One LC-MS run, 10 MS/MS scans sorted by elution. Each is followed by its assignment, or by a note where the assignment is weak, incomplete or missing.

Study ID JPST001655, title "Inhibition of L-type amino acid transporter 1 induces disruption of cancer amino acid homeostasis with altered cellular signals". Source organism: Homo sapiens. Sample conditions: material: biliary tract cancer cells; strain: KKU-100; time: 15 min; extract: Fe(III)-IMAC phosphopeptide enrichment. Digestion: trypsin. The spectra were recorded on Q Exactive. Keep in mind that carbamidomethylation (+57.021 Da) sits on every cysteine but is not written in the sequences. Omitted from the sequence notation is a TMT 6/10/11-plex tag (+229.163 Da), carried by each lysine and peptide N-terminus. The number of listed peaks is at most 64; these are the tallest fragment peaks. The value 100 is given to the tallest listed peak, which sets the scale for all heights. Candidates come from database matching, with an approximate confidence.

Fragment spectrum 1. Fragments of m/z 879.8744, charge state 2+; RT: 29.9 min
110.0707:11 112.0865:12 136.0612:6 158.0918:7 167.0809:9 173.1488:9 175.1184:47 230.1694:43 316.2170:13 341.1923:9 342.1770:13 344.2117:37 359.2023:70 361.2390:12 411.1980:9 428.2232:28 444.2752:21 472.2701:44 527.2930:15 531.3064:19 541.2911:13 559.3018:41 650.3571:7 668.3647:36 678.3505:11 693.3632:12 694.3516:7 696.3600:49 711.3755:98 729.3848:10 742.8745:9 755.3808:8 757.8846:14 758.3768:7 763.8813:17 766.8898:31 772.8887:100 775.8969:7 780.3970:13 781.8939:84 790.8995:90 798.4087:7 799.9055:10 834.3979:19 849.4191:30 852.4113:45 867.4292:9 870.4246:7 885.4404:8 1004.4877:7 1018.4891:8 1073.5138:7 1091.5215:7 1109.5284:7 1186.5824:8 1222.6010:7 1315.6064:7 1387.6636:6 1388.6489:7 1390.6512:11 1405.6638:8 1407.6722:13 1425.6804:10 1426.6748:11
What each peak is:
175.1184,y(1)
359.2023,y(3)
344.2117,b(1)
472.2701,b(2)
559.3018,b(3)
696.3600,b(4)
158.0918,y(1)-NH3
341.1923,y(3)-H2O
342.1770,y(3)-NH3
428.2232,y(4)-H3PO4
527.2930,y(5)-H3PO4
711.3755,y(7)-H3PO4
541.2911,b(3)-H2O
678.3505,b(4)-H2O
852.4113,b(6)-H3PO4
316.2170,a(1)
444.2752,a(2)
531.3064,a(3)
668.3647,a(4)
110.0707,imm(H)
112.0865,imm(R-NH3)
230.1694,whole tag
Interpretation: NQSHSS(+79.97)PSVS(+79.97)PSR - 0.50 or NQSHS(+79.97)SPSVS(+79.97)PSR - 0.45
The peaks do not settle the modification site.

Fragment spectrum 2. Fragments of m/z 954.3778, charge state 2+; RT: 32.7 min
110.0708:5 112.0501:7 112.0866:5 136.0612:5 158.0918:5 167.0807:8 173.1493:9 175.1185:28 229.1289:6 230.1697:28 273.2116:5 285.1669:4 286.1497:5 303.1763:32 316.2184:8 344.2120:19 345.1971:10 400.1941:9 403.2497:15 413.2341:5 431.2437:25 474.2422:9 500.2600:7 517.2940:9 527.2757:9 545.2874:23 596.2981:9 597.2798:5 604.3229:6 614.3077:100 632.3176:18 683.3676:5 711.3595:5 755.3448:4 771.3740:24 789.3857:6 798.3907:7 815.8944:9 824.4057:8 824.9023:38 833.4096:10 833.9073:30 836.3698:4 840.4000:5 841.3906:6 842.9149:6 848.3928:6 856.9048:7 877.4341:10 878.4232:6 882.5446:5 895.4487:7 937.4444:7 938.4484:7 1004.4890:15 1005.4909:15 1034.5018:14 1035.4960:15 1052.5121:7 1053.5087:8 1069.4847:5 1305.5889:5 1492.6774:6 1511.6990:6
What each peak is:
175.1185,y(1)
303.1763,y(2)
344.2120,b(1)
431.2437,b(2)
545.2874,b(3)
632.3176,b(4)
158.0918,y(1)-NH3
285.1669,y(2)-H2O
286.1497,y(2)-NH3
400.1941,y(3)-NH3
413.2341,b(2)-H2O
527.2757,b(3)-H2O
614.3077,b(4)-H2O
711.3595,b(5)-H2O
895.4487,b(7)-H3PO4
316.2184,a(1)
403.2497,a(2)
517.2940,a(3)
604.3229,a(4)
112.0866,imm(R-NH3)
230.1697,whole tag
Interpretation: NSNSPPS(+79.97)PS(+79.97)SM(+15.99)NQR - 0.50 or NSNSPPS(+79.97)PSS(+79.97)M(+15.99)NQR - 0.40 or NSNSPPSPS(+79.97)S(+79.97)M(+15.99)NQR - 0.10
The peaks do not settle the modification site.

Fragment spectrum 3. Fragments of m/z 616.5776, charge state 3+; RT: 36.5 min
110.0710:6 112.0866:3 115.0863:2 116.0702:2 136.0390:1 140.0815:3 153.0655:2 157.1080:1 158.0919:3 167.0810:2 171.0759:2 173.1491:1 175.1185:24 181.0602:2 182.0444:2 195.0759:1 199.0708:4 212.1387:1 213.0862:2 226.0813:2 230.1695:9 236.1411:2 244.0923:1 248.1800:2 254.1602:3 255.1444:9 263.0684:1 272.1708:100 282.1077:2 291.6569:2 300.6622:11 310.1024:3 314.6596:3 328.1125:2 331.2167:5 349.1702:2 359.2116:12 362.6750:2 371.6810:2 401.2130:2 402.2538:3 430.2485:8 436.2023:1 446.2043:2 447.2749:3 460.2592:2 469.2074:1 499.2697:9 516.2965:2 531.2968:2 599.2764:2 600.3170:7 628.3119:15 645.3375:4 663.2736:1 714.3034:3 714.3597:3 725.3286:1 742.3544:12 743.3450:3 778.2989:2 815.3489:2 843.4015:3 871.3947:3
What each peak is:
175.1185,y(1)
272.1708,y(2)
663.2736,y(5)
778.2989,y(6)
359.2116,b(1)
430.2485,b(2)
157.1080,y(1)-H2O
158.0919,y(1)-NH3
254.1602,y(2)-H2O
255.1444,y(2)-NH3
599.2764,y(5)-CH4SO
714.3034,y(6)-CH4SO
815.3489,y(7)-CH4SO
499.2697,b(3)-H3PO4
628.3119,b(4)-H3PO4
742.3544,b(5)-H3PO4
871.3947,b(6)-H3PO4
331.2167,a(1)
402.2538,a(2)
213.0862,int DP
226.0813,int EN-H2O
244.0923,int EN
263.0684,int DM(+15.99)
112.0866,imm(R-NH3)
230.1695,whole tag
Interpretation: EAS(+79.97)ENETDM(+15.99)EDPR - 0.99

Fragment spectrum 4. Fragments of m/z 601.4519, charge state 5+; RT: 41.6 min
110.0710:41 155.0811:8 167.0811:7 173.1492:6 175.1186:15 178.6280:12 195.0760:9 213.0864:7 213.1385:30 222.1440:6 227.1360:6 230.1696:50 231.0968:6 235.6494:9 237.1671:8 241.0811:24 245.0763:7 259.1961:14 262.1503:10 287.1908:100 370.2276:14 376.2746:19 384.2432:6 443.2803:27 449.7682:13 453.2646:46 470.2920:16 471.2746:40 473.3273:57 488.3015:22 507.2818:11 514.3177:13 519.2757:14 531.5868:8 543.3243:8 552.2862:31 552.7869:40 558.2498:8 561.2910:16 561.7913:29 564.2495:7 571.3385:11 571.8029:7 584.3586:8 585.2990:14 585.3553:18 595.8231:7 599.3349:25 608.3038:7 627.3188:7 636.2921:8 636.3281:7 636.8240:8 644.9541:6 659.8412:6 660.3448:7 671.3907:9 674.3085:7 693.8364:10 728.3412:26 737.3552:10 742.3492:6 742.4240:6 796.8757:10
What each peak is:
376.2746,y(1)
473.3273,y(2)
237.1671,y(2)^2+
287.1908,b(1)
384.2432,b(2)
471.2746,b(3)
599.3349,b(4)
584.3586,y(3)-H2O
671.3907,y(4)-H3PO4
742.4240,y(5)-H3PO4
449.7682,y(6)-H3PO4^2+
507.2818,y(7)-H3PO4^2+
571.8029,y(8)-H3PO4^2+
636.3281,y(9)-H3PO4^2+
693.8364,y(10)-H3PO4^2+
453.2646,b(3)-H2O
259.1961,a(1)
443.2803,a(3)
571.3385,a(4)
245.0763,int ED
110.0710,imm(H)
230.1696,whole tag
636.8240,y(9)-H3PO4^2+ iso1
Interpretation: GPSQEEEDNHS(+79.97)DEEDRAS(+79.97)EPK - 0.85 or GPS(+79.97)QEEEDNHSDEEDRAS(+79.97)EPK - 0.10
The peaks do not settle the modification site.

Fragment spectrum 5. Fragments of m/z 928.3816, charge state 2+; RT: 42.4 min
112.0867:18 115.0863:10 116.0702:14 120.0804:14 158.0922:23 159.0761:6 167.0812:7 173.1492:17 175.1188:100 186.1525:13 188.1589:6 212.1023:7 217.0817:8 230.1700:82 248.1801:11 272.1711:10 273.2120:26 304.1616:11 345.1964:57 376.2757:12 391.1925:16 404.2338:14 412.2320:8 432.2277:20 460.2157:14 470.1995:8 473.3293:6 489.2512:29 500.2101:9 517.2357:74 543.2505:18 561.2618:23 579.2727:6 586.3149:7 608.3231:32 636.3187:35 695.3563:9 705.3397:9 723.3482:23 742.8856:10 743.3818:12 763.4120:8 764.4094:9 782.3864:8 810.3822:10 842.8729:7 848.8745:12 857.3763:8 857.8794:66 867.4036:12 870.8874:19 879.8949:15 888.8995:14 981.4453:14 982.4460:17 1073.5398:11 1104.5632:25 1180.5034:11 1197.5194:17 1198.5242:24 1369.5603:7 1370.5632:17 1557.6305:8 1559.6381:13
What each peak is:
175.1188,y(1)
304.1616,y(2)
391.1925,y(3)
345.1964,b(1)
432.2277,b(2)
489.2512,b(3)
636.3187,b(4)
723.3482,b(5)
810.3822,b(6)
867.4036,b(7)
981.4453,b(8)
1197.5194,b(10)
158.0922,y(1)-NH3
460.2157,y(4)-H3PO4
561.2618,y(5)-H3PO4
705.3397,b(5)-H2O
1180.5034,b(10)-NH3
404.2338,a(2)
608.3231,a(4)
695.3563,a(5)
782.3864,a(6)
112.0867,imm(R-NH3)
120.0804,imm(F)
230.1700,whole tag
1198.5242,b(10) iso1
Interpretation: DSGFSSGNTDTS(+79.97)SER - 0.95

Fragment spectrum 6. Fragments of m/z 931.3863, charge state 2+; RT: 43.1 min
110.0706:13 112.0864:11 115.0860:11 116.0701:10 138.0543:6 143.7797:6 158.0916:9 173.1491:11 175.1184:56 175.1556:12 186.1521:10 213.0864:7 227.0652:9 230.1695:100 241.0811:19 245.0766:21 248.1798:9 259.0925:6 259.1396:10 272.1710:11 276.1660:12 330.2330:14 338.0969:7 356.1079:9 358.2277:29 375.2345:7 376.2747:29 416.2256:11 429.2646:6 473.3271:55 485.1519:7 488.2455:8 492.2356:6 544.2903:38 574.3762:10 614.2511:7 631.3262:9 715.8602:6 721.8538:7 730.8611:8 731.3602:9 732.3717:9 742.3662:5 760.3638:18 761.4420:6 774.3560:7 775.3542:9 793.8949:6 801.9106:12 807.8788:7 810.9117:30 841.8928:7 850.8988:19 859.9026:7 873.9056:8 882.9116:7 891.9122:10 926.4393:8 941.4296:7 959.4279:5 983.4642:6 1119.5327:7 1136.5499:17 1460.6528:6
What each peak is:
175.1184,y(1)
276.1660,y(2)
375.2345,y(3)
774.3560,y(6)
358.2277,b(1)
429.2646,b(2)
544.2903,b(3)
631.3262,b(4)
760.3638,b(5)
158.0916,y(1)-NH3
259.1396,y(2)-NH3
330.2330,a(1)
732.3717,a(5)
112.0864,imm(R-NH3)
230.1695,whole tag
Interpretation: QADSEM(+15.99)T(+79.97)GY(+79.97)VVTR - 0.98

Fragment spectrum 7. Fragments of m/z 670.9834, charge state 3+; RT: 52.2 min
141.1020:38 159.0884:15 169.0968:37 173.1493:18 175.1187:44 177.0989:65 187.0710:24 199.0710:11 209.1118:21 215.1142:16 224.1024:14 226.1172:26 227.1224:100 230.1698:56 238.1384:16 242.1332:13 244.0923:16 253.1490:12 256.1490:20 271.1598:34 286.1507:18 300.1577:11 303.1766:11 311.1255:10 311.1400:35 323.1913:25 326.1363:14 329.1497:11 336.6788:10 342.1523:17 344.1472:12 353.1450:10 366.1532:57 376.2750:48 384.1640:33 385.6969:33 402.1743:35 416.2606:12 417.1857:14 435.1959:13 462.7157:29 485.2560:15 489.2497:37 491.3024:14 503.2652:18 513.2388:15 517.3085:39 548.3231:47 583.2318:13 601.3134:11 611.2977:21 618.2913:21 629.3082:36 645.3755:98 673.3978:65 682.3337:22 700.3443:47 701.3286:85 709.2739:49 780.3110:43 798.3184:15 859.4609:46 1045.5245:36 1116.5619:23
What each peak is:
175.1187,y(1)
303.1766,y(2)
416.2606,y(3)
517.3085,y(4)
673.3978,y(6)
859.4609,y(8)
1045.5245,y(10)
1116.5619,y(11)
583.2318,b(3)
798.3184,b(6)
286.1507,y(2)-NH3
485.2560,b(3)-H3PO4
629.3082,b(5)-H3PO4
709.2739,b(5)-H2O
700.3443,b(6)-H3PO4
780.3110,b(6)-H2O
226.1172,int PAG
244.0923,int ADG
230.1698,whole tag
Interpretation: S(+79.97)ADGSAPAGEGEGVTLQR - 0.98

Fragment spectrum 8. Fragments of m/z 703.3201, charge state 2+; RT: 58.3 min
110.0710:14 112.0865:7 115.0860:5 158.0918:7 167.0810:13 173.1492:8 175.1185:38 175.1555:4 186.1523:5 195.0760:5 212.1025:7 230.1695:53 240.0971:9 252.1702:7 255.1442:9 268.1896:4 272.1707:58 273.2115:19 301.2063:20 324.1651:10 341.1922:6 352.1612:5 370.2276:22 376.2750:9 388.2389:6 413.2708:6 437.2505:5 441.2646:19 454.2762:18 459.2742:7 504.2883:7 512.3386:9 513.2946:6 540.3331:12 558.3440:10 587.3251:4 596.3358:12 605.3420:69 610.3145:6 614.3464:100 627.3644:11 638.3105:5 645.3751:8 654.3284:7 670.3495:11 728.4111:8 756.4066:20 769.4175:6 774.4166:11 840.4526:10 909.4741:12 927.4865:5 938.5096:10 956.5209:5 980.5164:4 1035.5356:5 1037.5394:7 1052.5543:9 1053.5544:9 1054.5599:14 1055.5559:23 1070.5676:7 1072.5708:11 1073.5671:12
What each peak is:
175.1185,y(1)
272.1707,y(2)
301.2063,b(1)
638.3105,b(4)
158.0918,y(1)-NH3
255.1442,y(2)-NH3
341.1922,y(3)-H3PO4
454.2762,y(4)-H3PO4
670.3495,y(6)-H3PO4
769.4175,y(7)-H3PO4
840.4526,y(8)-H3PO4
370.2276,b(2)-H3PO4
441.2646,b(3)-H3PO4
540.3331,b(4)-H3PO4
627.3644,b(5)-H3PO4
756.4066,b(6)-H3PO4
273.2115,a(1)
610.3145,a(4)
654.3284,precursor-H3PO4^2+
112.0865,imm(R-NH3)
230.1695,whole tag
Interpretation: AS(+79.97)AVSELS(+79.97)PR - 0.99

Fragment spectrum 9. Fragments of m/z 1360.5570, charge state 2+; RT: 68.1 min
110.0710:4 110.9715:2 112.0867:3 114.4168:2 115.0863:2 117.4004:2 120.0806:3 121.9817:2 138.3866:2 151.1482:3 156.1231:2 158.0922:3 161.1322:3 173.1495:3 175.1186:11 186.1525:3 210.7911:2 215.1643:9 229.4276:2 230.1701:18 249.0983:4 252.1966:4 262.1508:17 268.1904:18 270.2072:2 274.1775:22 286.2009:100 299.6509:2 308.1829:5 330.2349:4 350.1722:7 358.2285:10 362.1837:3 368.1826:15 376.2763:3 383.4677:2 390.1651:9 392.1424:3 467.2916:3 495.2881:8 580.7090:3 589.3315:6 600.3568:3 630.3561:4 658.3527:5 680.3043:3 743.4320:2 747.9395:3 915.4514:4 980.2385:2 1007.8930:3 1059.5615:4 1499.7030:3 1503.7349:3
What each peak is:
175.1186,y(1)
262.1508,y(2)
589.3315,y(5)
915.4514,y(8)
358.2285,b(1)
495.2881,b(2)
658.3527,b(3)
158.0922,y(1)-NH3
330.2349,a(1)
467.2916,a(2)
630.3561,a(3)
110.0710,imm(H)
112.0867,imm(R-NH3)
230.1701,whole tag
Interpretation: QHYLS(+79.97)S(+79.97)EDEPDDNPDVLDSR - 0.85

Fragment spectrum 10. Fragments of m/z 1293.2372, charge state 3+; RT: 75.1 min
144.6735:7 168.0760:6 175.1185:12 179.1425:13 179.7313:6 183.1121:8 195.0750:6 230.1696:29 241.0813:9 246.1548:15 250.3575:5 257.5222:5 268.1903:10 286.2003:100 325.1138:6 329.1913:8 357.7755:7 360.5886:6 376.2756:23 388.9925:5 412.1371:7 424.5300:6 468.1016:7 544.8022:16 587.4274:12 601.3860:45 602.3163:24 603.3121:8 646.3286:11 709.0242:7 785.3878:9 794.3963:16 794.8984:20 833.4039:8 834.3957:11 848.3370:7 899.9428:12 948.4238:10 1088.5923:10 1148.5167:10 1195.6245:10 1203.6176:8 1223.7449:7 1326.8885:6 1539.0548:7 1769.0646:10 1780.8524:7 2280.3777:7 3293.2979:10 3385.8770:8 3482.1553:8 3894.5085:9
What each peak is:
175.1185,y(1)
246.1548,y(2)
603.3121,y(5)
833.4039,y(7)
948.4238,y(8)
587.4274,b(1)
1088.5923,b(5)
544.8022,b(5)^2+
1203.6176,b(6)
602.3163,b(6)^2+
794.3963,b(10)-H3PO4^2+
230.1696,whole tag
794.8984,b(10)-H3PO4^2+ iso1
Interpretation: KQEEDDSLS(+79.97)DAGTYTIET(+79.97)EAQDTEVEEAR - 0.15 or KQEEDDS(+79.97)LSDAGTYTIET(+79.97)EAQDTEVEEAR - 0.15 or KQEEDDSLS(+79.97)DAGTY(+79.97)TIETEAQDTEVEEAR - 0.10 or KQEEDDSLS(+79.97)DAGTYT(+79.97)IETEAQDTEVEEAR - 0.10
The peaks do not settle the modification site.